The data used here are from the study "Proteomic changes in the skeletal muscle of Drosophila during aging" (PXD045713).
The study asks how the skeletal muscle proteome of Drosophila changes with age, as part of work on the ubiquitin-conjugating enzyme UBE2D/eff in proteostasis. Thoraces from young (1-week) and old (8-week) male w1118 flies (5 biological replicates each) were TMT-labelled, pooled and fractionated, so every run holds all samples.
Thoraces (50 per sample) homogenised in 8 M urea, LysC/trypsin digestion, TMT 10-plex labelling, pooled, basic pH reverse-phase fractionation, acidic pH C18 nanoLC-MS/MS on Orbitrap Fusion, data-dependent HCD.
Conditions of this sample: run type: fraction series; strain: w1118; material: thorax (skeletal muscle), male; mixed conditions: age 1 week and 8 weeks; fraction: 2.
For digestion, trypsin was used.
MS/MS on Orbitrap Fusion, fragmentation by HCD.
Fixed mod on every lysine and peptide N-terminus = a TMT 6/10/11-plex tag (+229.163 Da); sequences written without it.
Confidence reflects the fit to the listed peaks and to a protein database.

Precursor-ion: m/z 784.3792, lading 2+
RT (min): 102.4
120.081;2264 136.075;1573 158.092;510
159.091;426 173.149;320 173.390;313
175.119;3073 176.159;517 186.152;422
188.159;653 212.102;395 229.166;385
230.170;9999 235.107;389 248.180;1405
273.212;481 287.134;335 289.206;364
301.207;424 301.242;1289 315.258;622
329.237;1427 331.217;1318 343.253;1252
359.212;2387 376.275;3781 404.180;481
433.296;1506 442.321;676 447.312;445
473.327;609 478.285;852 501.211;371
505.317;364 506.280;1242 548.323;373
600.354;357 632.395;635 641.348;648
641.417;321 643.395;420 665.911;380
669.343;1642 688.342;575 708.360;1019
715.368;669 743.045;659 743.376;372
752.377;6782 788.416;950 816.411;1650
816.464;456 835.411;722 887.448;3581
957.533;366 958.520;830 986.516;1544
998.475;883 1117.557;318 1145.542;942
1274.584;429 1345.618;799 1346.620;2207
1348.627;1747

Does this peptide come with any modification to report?
Yes. Present: oxidation on M8.

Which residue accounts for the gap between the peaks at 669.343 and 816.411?
The interval measures 147.068 and matches phenylalanine (F), residue mass 147.068.

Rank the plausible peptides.
EFYFAVMM[Oxidation]ER
Posterior probability: 0.85
Could also be: EFYFAVM[Oxidation]MER (confidence 0.10)
The peaks do not settle the modification site.

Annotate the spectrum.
{"120.081": "imm. F", "136.075": "imm. Y", "158.092": "y1-NH3", "175.119": "y1", "230.170": "intact tag", "287.134": "y2-NH3", "331.217": "a1", "359.212": "b1", "478.285": "a2", "506.280": "b2", "641.348": "a3", "669.343": "b3", "688.342": "y6-CH4SO", "752.377": "precursor-CH4SO++", "788.416": "a4", "816.411": "b4", "835.411": "y7-CH4SO", "887.448": "b5", "958.520": "a6", "986.516": "b6", "998.475": "y8-CH4SO", "1117.557": "b7", "1145.542": "y9-CH4SO"}

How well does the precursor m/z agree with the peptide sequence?
The mass error is +1.6 ppm, as the calculated m/z is 784.3780.